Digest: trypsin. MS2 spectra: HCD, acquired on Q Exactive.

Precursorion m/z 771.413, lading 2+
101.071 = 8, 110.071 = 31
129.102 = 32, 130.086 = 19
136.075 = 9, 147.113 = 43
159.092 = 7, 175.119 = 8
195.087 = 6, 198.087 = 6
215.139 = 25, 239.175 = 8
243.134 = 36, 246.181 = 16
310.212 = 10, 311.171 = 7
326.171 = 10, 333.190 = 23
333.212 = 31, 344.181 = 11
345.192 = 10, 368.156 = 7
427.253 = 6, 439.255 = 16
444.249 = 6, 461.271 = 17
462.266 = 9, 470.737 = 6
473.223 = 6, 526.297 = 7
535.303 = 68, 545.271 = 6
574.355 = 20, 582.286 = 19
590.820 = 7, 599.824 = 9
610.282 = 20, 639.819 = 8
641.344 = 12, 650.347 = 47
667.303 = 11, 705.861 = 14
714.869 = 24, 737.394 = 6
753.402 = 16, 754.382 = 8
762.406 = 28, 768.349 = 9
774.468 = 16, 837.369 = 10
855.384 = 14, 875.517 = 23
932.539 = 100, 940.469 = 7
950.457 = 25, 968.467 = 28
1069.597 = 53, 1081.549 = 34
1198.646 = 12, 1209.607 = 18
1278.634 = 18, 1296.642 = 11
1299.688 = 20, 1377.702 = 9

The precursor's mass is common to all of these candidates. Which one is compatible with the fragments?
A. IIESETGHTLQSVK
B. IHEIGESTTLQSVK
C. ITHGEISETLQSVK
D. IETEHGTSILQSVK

Candidate D.

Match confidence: 0.99
Marked peaks: Imm-Q 101.07 | Imm-H 110.07 | y1-H2O 129.10 | y1-NH3 130.09 | y1 147.11 | int(HG) 195.09 | a2 215.14 | b2 243.13 | y2 246.18 | b3-H2O 326.17 | y3 333.21 | b3 344.18 | int(TEH) 368.16 | y4-NH3 444.25 | y4 461.27 | b4 473.22 | y10-H2O^2 526.30 | y10^2 535.30 | y5 574.36 | a5 582.29 | y11-H2O^2 590.82 | y11^2 599.82 | b5 610.28 | b12-H2O^2 639.82 | y12-H2O^2 641.34 | y12^2 650.35 | b6 667.30 | y13-H2O^2 705.86 | y13^2 714.87 | precursor-H2O^2 762.41 | b7 768.35 | y7 774.47 | b8-H2O 837.37 | b8 855.38 | y8 875.52 | y9 932.54 | a9 940.47 | b9-H2O 950.46 | b9 968.47 | y10 1069.60 | b10 1081.55 | y11 1198.65 | b11 1209.61 | b12-H2O 1278.63 | b12 1296.64 | y12 1299.69 | b13-H2O 1377.70